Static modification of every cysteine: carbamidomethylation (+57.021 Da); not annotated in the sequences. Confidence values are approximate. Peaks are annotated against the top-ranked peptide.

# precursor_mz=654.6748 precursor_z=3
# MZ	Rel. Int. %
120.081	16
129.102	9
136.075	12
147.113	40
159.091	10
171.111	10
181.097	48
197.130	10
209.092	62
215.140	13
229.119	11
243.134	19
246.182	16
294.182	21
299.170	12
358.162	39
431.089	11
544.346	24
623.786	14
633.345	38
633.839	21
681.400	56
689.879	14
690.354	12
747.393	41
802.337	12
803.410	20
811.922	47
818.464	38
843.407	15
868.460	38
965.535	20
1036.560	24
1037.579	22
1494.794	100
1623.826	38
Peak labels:
- b2-H2O+, 209.09
- y6+, 681.40
- y14++, 811.92
- y13++, 747.39
- y1+, 147.11
- internal LED, 358.16
- y15++, 868.46
- y11++, 633.35
- y7+, 818.46
- y5+, 544.35
- y9+, 1036.56
- y8+, 965.54
- y14-NH3++, 803.41
- internal LE, 243.13
- y2+, 246.18
- imm. F, 120.08
- y12++, 689.88
- internal LT, 215.14
- internal GQI, 299.17
- internal DL, 229.12
- internal LT-H2O, 197.13
- y1-H2O+, 129.10
Top hit: EPLEDLTQAFHHGQIVK
Match confidence: 99%
Intensity explained: 64%
Protein match: rRNA biogenesis protein RRP5 (LOC113504910, A0A7E5WR43)
Organism: Trichoplusia ni
Observed mass: 1961.003 Da
Order taken from the database: E1-P2, T7-Q8, G13-I15

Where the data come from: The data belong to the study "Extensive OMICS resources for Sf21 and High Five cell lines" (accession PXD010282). Species listed for the study: Spodoptera frugiperda and Trichoplusia ni. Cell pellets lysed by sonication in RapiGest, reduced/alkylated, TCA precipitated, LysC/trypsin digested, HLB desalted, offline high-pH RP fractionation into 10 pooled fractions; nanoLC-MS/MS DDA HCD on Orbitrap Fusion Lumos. Sample details: strain: High Five; material: cells; extract: tryptic peptides, high pH reversed-phase prefractionated; method: MaxQuant Andromeda peak list, HCD FTMS. The sample was digested using trypsin. Processing: isotope clusters collapsed and converted to charge 1; other peaks left as measured.